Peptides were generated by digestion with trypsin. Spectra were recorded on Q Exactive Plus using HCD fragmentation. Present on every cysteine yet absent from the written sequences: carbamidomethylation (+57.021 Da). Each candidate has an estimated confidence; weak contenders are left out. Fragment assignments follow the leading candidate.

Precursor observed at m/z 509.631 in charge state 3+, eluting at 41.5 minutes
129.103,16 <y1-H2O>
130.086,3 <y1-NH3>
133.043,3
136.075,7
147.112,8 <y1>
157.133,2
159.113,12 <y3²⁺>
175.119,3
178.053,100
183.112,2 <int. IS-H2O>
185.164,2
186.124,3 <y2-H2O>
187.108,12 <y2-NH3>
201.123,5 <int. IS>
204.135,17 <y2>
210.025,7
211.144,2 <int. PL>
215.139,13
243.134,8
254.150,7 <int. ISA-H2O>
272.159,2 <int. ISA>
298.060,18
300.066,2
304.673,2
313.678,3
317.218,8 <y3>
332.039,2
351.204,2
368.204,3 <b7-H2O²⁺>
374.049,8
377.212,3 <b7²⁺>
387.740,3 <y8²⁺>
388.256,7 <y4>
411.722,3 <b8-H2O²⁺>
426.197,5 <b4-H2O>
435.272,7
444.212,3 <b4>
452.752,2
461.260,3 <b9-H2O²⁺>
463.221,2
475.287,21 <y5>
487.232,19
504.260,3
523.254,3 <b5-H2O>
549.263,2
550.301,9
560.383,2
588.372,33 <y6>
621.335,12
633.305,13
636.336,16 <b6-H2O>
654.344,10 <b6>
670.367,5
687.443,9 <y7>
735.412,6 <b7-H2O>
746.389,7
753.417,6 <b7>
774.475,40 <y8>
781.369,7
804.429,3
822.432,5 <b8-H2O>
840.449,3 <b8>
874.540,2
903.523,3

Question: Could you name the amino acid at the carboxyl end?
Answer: K, that is, lysine.

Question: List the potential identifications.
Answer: EGKEPLVSVISALGK
Confidence in the match: 99%